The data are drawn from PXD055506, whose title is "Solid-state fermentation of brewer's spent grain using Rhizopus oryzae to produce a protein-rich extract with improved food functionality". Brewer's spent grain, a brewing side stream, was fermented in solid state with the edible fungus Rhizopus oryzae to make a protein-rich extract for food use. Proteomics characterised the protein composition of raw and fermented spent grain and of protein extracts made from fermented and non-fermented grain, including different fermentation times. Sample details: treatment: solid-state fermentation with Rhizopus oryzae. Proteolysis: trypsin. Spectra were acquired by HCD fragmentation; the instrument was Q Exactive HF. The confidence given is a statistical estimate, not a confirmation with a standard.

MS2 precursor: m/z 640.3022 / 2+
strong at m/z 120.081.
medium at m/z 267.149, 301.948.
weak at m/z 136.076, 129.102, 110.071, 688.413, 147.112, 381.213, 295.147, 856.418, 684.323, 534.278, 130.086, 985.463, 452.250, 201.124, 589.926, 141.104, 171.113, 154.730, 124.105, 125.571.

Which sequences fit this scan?
FFEDFAAAFSK
ID confidence: firm
Could also be: -

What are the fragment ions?
ion	m/z
imm(F)	120.081
y1-H2O	129.102
y1-NH3	130.086
y1	147.112
a2	267.149
b2	295.147
y3	381.213
y4	452.250
y8	856.418
y9	985.463

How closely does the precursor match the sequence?
The calculated m/z equals 640.3033; accordingly, the error equals -1.8 ppm.

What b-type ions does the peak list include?
b2.

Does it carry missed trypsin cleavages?
No missed sites.

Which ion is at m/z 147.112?
The peak at m/z 147.112 belongs to y1, i.e. the last residue (K), charge 1+.